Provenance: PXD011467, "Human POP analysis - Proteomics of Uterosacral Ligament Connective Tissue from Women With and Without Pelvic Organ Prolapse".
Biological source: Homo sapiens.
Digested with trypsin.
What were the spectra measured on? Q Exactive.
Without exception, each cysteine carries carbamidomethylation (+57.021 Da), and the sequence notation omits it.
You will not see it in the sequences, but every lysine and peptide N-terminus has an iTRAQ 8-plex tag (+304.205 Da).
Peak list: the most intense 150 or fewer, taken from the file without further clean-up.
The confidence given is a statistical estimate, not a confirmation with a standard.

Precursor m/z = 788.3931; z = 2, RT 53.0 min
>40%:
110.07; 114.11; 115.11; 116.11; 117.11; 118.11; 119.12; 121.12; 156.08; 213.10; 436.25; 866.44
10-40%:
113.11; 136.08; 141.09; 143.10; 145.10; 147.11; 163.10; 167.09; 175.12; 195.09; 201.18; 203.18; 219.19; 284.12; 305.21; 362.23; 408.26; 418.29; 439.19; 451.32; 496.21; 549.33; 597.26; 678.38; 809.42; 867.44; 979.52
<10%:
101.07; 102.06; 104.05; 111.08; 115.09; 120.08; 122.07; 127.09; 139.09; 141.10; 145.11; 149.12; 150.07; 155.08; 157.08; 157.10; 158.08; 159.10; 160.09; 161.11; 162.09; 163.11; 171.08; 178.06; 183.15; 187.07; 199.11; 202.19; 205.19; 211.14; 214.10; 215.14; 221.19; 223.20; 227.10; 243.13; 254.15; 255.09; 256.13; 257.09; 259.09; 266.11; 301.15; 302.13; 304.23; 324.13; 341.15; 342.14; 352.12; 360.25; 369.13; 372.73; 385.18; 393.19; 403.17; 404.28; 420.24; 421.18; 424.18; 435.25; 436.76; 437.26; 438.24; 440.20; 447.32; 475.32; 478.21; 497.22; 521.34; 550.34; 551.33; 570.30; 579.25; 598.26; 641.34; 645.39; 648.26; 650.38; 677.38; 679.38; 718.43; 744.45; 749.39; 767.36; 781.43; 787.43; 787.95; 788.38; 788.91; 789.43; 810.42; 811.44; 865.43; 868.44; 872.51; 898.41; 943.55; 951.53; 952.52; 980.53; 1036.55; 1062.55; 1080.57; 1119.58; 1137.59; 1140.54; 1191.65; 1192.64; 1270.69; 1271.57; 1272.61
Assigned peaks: 156.08 y1, 213.10 y2, 342.14 y3, 439.19 y4, 496.21 y5, 597.26 y6, 767.36 y8, 898.41 y9, 1140.54 y11, 436.25 b1, 549.33 b2, 678.38 b3, 809.42 b4, 866.44 b5, 979.52 b6, 1080.57 b7, 1137.59 b8, 195.09 y2-H2O, 324.13 y3-H2O, 421.18 y4-H2O, 478.21 y5-H2O, 579.25 y6-H2O, 1062.55 b7-H2O, 1119.58 b8-H2O, 408.26 a1, 521.34 a2, 650.38 a3, 951.53 a6, 127.09 GP-CO internal, 155.08 GP internal, 187.07 EG internal, 199.11 PE-CO internal, 215.14 IT internal, 227.10 PE internal, 243.13 LE internal, 256.13 TGP internal, 266.11 GPE-H2O internal, 284.12 GPE internal, 341.15 GPEG internal, 102.06 imm. E, 104.05 imm. M, 110.07 imm. H, 305.21 cleaved tag, 113.11 reporter, 114.11 reporter, 115.11 reporter, 116.11 reporter, 117.11 reporter, 118.11 reporter, 119.12 reporter, 121.12 reporter, 111.08 imm. H isotope, 157.08 y1 isotope, 214.10 y2 isotope, 437.26 b1 isotope, 440.20 y4 isotope, 497.22 y5 isotope, 550.34 b2 isotope, 598.26 y6 isotope, 679.38 b3 isotope, 810.42 b4 isotope, 867.44 b5 isotope, 868.44 b5 2nd isotope, 980.53 b6 isotope
Top candidate: MLEMGITGPEGH, 0.99
Monoisotopic mass: 1574.7740 Da
Bonds covered: 11 of 11
Protein's organism: Homo sapiens
Peptide ends: one end was not made by the enzyme
Residues whose order the peaks leave open: none